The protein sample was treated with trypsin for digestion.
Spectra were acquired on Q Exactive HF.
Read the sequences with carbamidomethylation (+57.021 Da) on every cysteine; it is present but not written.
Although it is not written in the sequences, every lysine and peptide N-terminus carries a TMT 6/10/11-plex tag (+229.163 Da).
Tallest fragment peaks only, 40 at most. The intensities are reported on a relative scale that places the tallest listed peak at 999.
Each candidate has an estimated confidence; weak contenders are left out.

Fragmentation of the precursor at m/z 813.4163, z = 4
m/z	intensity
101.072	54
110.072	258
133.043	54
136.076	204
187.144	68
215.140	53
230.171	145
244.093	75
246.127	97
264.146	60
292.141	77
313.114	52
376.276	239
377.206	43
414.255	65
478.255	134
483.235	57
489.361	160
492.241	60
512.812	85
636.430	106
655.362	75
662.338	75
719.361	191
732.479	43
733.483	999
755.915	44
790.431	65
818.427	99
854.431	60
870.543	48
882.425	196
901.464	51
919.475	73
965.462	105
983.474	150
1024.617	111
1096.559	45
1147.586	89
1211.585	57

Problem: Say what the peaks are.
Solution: {"y1": 376.276, "y2": 489.361, "y3": 636.430, "y4": 733.483, "y5": 870.543, "y7": 1024.617, "y7++": 512.812, "y12++": 755.915, "b1": 377.206, "b2": 478.255, "b4": 662.338, "b5": 719.361, "b6": 882.425, "b7": 983.474, "b8": 1096.559, "b9": 1211.585, "b2-CH4SO": 414.255, "b5-CH4SO": 655.362, "b6-CH4SO": 818.427, "b7-CH4SO": 919.475, "b7-H2O": 965.462, "b9-CH4SO": 1147.586, "a6": 854.431, "int. TL-CO": 187.144, "int. TL": 215.140, "int. DQ": 244.093, "int. PGH": 292.141, "imm. Q": 101.072, "imm. H": 110.072, "imm. C(cam)": 133.043, "imm. Y": 136.076, "intact tag": 230.171}

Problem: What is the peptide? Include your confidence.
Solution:
1) M(ox)TPSGYTLDQCIQTGVDNPGHPFIK, 99%

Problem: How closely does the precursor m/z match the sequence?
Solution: By calculation the m/z is 813.4124, which means an error of +4.8 ppm.